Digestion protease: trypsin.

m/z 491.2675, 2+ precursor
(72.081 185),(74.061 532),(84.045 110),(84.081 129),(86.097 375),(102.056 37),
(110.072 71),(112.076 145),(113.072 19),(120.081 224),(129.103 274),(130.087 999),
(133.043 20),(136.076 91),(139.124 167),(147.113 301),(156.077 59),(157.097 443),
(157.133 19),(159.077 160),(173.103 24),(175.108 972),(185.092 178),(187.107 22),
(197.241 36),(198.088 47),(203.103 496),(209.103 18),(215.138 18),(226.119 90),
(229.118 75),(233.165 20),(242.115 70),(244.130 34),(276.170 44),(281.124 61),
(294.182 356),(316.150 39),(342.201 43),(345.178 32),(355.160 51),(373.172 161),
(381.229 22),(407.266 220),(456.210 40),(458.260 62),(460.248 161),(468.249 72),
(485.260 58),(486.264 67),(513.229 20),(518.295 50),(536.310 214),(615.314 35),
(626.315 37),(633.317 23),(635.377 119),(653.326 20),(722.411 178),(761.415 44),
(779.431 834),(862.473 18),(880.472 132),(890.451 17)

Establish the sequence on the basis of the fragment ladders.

The 2+ precursor at m/z 491.2675 corresponds to a neutral mass of 980.520 Da.

y series, reading in from the C-terminus, initial value water plus a proton (19.018):
y1 147.113: +128.095 = K
y2 294.182: +147.069 = F
y3 407.266: +113.084 = L/I
y4 536.310: +129.044 = E
y5 635.377: +99.067 = V
y6 722.411: +87.034 = S
y7 779.431: +57.020 = G
y8 880.472: +101.041 = T
Gap from the last y ion to MH+: 101.06 = T

Record: peptide TTGSVELFK, matched; mass 980.518 Da, calculated. Caveat: nothing in these steps tells L from I.

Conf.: very strong
Fragment ions:
mz,ion
72.08,V immonium
74.06,a1
84.05,E-H2O immonium
84.08,K-NH3 immonium
86.10,L/I immonium
102.06,E immonium
120.08,F immonium
129.10,y1-H2O
130.09,y1-NH3
147.11,y1
159.08,internal-TG
175.11,a2
185.09,b2-H2O
187.11,internal-SV
203.10,b2
226.12,internal-GSV-H2O
229.12,internal-VE
242.12,b3-H2O
244.13,internal-GSV
276.17,y2-H2O
294.18,y2
316.15,internal-SVE
342.20,internal-VEL
345.18,internal-TGSV
373.17,internal-GSVE
407.27,y3
518.30,y4-H2O
536.31,y4
635.38,y5
722.41,y6
761.42,y7-H2O
779.43,y7
862.47,y8-H2O
880.47,y8